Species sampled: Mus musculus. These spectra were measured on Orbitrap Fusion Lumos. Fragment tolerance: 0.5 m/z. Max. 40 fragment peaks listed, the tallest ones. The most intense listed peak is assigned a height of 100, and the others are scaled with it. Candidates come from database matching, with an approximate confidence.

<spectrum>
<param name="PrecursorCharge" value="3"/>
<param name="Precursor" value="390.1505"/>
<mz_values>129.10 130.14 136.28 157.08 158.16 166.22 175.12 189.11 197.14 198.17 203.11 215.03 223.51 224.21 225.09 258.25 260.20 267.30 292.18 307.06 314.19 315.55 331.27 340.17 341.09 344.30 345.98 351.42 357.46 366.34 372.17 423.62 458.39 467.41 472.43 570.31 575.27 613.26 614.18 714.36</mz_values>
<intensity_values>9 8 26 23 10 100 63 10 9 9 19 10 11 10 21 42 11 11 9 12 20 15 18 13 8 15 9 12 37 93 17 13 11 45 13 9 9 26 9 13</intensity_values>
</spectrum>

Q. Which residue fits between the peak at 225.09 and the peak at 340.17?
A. The gap is 115.08, which matches aspartate (D), residue mass 115.03.

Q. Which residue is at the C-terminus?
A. It is arginine (R).

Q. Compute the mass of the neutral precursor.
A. Take the m/z, subtract 1.00728, multiply what remains by 3, and you get 1167.430 Da.

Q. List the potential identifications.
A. HSDTDS(+79.97)DRR, probability 0.99

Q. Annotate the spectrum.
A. y1-H2O 157.08; y2^2+ 166.22; y1 175.12; a2 197.14; b2 225.09; y4-H3PO4^2+ 258.25; y4^2+ 307.06; y2-NH3 314.19; y2 331.27; b3 340.17; prec-H3PO4^3+ 357.46; y6-H3PO4^2+ 366.34; y8-H3PO4^2+ 467.41; y4 613.26; y4 isotope 614.18

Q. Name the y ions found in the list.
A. y1, y2 and y4.

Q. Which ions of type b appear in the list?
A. b2 and b3.